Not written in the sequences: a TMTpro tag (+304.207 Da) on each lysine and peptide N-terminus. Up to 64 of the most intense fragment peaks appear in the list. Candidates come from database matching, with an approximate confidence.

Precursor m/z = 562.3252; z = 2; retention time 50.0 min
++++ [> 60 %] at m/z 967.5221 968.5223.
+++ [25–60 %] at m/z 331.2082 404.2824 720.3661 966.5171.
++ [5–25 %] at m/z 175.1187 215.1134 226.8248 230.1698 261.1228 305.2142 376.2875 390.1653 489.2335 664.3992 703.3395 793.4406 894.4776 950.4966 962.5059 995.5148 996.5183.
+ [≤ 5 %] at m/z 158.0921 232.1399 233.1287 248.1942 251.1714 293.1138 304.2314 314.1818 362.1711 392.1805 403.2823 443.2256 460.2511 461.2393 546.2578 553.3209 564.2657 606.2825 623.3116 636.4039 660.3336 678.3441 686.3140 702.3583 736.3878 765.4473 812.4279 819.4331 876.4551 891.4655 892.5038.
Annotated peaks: 175.1187 (y1 +R), 232.1399 (y2 +G), 331.2082 (y3 +V), 460.2511 (y4 +E), 623.3116 (y5 +Y), 720.3661 (y6 +P), 404.2824 (b1 +V), 664.3992 (b3 +PY), 793.4406 (b4 +E), 892.5038 (b5 +V), 158.0921 (y1-NH3), 215.1134 (y2-NH3), 314.1818 (y3-NH3), 443.2256 (y4-NH3), 606.2825 (y5-NH3), 702.3583 (y6-H2O), 703.3395 (y6-NH3), 376.2875 (a1), 636.4039 (a3), 765.4473 (a4), 553.3209 (prec-H2O++), 390.1653 (internal PYE), 392.1805 (internal YEV), 489.2335 (internal PYEV), 546.2578 (internal PYEVG), 305.2142 (whole tag)
Possible peptides:
  VPYEVGR - 99%
Theoretical neutral mass: 1122.6358 Da | Precursor error: +0.0 ppm | Matched intensity: 45%

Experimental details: Proteolytic enzyme: trypsin. Run on Orbitrap Fusion Lumos.